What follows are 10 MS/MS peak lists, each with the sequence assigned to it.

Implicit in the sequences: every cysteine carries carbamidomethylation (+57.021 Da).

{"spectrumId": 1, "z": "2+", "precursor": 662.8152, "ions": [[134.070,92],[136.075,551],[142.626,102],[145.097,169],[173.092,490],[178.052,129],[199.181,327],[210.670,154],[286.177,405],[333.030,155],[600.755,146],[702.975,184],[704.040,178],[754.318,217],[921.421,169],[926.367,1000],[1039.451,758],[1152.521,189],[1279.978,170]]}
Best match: TAIIGDFGCGEGK
Assignment confidence: strong
From protein: Ribosomal RNA-processing protein 8 (CG7137, Q7K2B0); Protein's organism: Drosophila melanogaster
Fragment annotation: a2 145.10; b2 173.09; b3 286.18; y7 754.32; y9 926.37; y10 1039.45

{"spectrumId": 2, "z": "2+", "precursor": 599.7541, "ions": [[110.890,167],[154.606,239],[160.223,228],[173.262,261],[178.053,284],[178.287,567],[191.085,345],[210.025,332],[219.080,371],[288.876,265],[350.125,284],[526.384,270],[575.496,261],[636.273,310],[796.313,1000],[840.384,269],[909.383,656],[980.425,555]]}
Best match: M(ox)AALCEGMSGR
Assignment confidence: strong
From protein: ATPase family AAA domain-containing protein 3A homolog (bor, Q9VEX6); Protein's organism: Drosophila melanogaster
Fragment annotation: a2 191.09; b2 219.08; y6 636.27; y7 796.31; y8 909.38; y9 980.43

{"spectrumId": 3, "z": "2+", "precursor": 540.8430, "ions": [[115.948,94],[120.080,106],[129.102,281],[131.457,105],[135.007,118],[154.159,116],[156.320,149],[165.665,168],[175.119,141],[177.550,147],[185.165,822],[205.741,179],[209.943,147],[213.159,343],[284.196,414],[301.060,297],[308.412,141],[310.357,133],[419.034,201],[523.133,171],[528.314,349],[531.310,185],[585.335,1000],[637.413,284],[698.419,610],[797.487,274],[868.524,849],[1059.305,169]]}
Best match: LVAVIGPVGAGK
Assignment confidence: strong
From protein: Multidrug resistance protein 4 (Mrp4, Q9VGM1); Protein's organism: Drosophila melanogaster
Fragment annotation: y1-18 129.10; a2 185.17; b2 213.16; b3 284.20; y6 528.31; y7 585.34; y8 698.42; y9 797.49; y10 868.52

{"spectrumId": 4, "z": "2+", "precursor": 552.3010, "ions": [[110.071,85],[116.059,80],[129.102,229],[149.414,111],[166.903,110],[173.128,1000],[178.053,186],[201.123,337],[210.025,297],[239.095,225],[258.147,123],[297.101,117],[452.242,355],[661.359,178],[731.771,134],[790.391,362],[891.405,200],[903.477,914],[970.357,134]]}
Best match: SILEEEKQK
Assignment confidence: strong
Fragment annotation: y1-18 129.10; a2 173.13; b2 201.12; y2-17 258.15; y7(2+) 452.24; y6 790.39; y7 903.48

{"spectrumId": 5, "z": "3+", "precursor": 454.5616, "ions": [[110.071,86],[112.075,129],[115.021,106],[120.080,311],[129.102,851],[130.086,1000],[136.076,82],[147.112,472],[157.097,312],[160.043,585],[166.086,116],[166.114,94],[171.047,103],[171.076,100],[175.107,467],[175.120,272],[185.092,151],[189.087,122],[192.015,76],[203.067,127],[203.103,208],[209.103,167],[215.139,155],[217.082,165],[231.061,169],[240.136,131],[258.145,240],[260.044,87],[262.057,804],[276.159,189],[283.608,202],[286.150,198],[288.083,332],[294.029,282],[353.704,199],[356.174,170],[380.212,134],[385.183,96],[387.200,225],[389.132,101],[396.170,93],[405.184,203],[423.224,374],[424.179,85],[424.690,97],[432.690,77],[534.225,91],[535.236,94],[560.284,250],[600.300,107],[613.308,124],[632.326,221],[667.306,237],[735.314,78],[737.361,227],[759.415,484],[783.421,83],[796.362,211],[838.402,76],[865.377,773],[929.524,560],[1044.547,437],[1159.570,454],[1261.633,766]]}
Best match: TTDDGLKAHFEK
Assignment confidence: very strong
From protein: Heterogeneous nuclear ribonucleoprotein 87F (Hrb87F, P48810); Protein's organism: Drosophila melanogaster
Fragment annotation: immonium H 110.07; immonium F 120.08; y1-18 129.10; y1-17 130.09; y1 147.11; a2 175.11; b2-18 185.09; b2 203.10; y2-18 258.15; y2 276.16; internal DDG 288.08; internal AHF 356.17; y6(2+) 380.21; y10(3+) 387.20; internal TDDG 389.13; y3 423.22; y4 560.28; y5-18 613.31; y6 759.42; y8 929.52; y9 1044.55; y10 1159.57

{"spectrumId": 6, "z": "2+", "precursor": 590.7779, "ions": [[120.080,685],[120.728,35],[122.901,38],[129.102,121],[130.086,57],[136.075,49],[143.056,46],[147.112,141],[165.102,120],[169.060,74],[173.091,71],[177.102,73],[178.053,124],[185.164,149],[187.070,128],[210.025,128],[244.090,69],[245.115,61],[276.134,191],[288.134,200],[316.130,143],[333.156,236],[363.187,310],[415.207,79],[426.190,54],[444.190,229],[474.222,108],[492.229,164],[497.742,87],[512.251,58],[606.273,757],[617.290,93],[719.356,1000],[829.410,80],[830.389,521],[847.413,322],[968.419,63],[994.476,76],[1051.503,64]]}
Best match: EGFQLNESEK
Assignment confidence: very strong
From protein: Heat shock protein 83 (Gp93, Q9VAY2); Protein's organism: Drosophila melanogaster
Fragment annotation: immonium F 120.08; y1-18 129.10; y1-17 130.09; y1 147.11; b2-18 169.06; b2 187.07; internal NE 244.09; internal FQ 276.13; b3-18 316.13; internal GFQ 333.16; y3 363.19; y7-18(2+) 415.21; b4-18 444.19; y4-18 474.22; y4 492.23; y8(2+) 497.74; y5 606.27; y6 719.36; y7-18 829.41; y7-17 830.39; y7 847.41; y8 994.48; y9 1051.50

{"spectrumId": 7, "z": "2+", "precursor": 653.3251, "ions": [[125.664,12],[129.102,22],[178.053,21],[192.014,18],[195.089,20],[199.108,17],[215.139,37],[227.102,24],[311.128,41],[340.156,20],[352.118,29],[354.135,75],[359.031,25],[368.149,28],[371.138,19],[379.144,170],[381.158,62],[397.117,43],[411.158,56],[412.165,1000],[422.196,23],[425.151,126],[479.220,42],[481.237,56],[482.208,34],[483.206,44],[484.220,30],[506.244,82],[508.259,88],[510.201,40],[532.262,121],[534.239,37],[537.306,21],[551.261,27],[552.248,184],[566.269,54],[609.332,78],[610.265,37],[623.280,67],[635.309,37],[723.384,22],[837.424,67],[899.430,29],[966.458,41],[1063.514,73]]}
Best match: ELPENAQSYVR
Assignment confidence: strong
Fragment annotation: a2 215.14; y9(2+) 532.26; y5-17 635.31; y6 723.38; y7 837.42; y8 966.46; y9 1063.51

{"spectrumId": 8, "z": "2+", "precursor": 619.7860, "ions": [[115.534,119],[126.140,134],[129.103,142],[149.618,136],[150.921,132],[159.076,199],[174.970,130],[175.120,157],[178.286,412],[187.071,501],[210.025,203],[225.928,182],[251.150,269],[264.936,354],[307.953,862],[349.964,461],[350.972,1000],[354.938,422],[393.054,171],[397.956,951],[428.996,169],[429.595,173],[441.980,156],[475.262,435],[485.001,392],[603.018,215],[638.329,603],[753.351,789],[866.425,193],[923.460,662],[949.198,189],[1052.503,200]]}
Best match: GEEGLDYGGVSR
Assignment confidence: very strong
From protein: E3 ubiquitin-protein ligase Su(dx) (Su(dx), Q9Y0H4); Protein's organism: Drosophila melanogaster
Fragment annotation: a2 159.08; y1 175.12; b2 187.07; y5 475.26; y6 638.33; y7 753.35; y8 866.43; y9 923.46; y10 1052.50

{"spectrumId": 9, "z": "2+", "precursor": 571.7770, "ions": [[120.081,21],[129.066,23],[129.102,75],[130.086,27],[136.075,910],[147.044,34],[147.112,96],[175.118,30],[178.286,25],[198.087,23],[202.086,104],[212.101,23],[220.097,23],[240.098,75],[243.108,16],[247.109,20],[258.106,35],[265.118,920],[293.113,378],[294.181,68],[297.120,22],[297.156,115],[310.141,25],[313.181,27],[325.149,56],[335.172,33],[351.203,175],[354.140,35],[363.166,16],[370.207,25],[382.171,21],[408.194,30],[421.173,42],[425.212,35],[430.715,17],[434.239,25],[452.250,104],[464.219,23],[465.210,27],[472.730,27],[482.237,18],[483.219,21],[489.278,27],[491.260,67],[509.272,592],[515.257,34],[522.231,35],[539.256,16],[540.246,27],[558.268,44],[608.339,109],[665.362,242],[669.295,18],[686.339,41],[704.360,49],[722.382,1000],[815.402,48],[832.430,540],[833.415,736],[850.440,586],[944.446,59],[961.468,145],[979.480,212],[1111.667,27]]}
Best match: YEQGGVGTGFK
Assignment confidence: very strong
From protein: Gelsolin (Gel, Q07171); Protein's organism: Drosophila melanogaster
Fragment annotation: immonium F 120.08; y1-18 129.10; y1-17 130.09; immonium Y 136.08; y1 147.11; internal EQ-18 240.10; internal QGG 243.11; internal EQ 258.11; a2 265.12; b2 293.11; y2 294.18; y3 351.20; internal GTGF 363.17; b3 421.17; y4-18 434.24; y4 452.25; y5-18 491.26; y5 509.27; y6 608.34; y7 665.36; y8 722.38; y9-18 832.43; y9-17 833.42; y9 850.44; y10-18 961.47; y10 979.48

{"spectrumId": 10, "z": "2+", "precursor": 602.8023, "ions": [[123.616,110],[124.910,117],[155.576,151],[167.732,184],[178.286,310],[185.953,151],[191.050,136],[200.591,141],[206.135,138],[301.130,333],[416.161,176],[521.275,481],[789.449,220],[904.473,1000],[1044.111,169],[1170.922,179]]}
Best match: YHDLTGTELR
Assignment confidence: strong
From protein: Unconventional myosin ID (Myo31DF, Q23978); Protein's organism: Drosophila melanogaster
Fragment annotation: b2 301.13; b3 416.16; y9(2+) 521.28; y7 789.45; y8 904.47

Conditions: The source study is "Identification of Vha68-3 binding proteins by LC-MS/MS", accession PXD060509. Taxon: Drosophila melanogaster. Proteolysis: trypsin. Measurements were performed with Orbitrap Fusion Lumos as the instrument. The software merged each recognised isotope cluster into one peak at charge 1.